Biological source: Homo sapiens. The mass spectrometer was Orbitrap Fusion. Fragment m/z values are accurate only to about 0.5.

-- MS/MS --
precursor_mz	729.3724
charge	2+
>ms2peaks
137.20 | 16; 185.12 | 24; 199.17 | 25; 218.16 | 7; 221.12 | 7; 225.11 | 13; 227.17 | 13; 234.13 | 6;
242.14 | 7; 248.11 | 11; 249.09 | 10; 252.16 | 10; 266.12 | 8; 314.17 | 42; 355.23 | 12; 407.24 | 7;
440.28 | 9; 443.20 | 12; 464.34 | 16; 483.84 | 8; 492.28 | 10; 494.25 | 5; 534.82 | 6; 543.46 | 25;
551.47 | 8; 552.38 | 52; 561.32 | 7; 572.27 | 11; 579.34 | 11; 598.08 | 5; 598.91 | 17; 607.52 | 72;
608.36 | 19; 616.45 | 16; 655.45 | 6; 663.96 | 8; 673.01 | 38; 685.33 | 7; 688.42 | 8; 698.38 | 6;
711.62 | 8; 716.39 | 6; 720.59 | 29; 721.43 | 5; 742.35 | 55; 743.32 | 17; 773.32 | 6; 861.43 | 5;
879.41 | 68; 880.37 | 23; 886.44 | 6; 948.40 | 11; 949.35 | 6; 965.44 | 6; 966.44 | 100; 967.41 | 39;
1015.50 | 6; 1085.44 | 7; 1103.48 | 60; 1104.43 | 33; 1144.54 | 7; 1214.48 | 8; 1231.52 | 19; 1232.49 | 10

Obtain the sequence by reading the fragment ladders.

The neutral mass of the precursor (m/z 729.3724, 2+) is 1456.730 Da.

y ions: C-terminus first, starting mass water plus a proton (19.018):
y ion 185.12: +166.10 = residues not identified by this step
y ion 314.17: +129.05 = E
y ion 443.20: +129.03 = E
y ion 572.27: +129.07 = E
y ion 685.33: +113.06 = L/I
y ion 742.35: +57.02 = G
y ion 879.41: +137.06 = H
y ion 966.44: +87.03 = S
y ion 1103.48: +137.04 = H
y ion 1231.52: +128.04 = K/Q
Beyond the last y ion, up to the whole peptide (MH+): 226.22 = a gap that fits E + P, or L/I + L/I (order open)

b series, N-terminal residue first, counted from a proton (1.007):
b2 227.17: +226.16 = a gap that fits E + P, or L/I + L/I (order open)
b3 355.23: +128.06 = K/Q
b4 492.28: +137.05 = H
b5 579.34: +87.06 = S
b6 716.39: +137.05 = H
b7 773.32: +56.93 = G
b8 886.44: +113.12 = L/I
b9 1015.50: +129.06 = E
b10 1144.54: +129.04 = E
MH+ minus water minus the last b ion: 295.19 = residues not identified by this step

Reading, N- to C-terminus: [226.16 Da](K/Q)HSHGLEEE[166.10 Da] (unresolved stretches are given as masses). Mass does not tell L from I, so L stands for either.

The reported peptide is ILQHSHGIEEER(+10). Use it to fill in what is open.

- IL: calculated 226.168, observed 226.16
- R(+10): calculated 166.109, observed 166.10
Peptide mass: 1456.730 Da (calculated).

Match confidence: 99%
Marked peaks:
  185.12 y1 +R(+10)
  314.17 y2 +E
  443.20 y3 +E
  572.27 y4 +E
  685.33 y5 +I
  742.35 y6 +G
  879.41 y7 +H
  440.28 y7++
  966.44 y8 +S
  483.84 y8++
  1103.48 y9 +H
  552.38 y9++
  1231.52 y10 +Q
  616.45 y10++
  673.01 y11++ +L
  227.17 b2 +IL
  355.23 b3 +Q
  492.28 b4 +H
  579.34 b5 +S
  716.39 b6 +H
  773.32 b7 +G
  886.44 b8 +I
  1015.50 b9 +E
  1144.54 b10 +E
  861.43 y7-H2O
  948.40 y8-H2O
  1085.44 y9-H2O
  543.46 y9-H2O++
  1214.48 y10-NH3
  607.52 y10-H2O++
  663.96 y11-H2O++
  561.32 b5-H2O
  698.38 b6-H2O
  199.17 a2
  464.34 a4
  688.42 a6
  720.59 prec-H2O++
  743.32 y6 isotope
  880.37 y7 isotope
  967.41 y8 isotope
  1104.43 y9 isotope
  1232.49 y10 isotope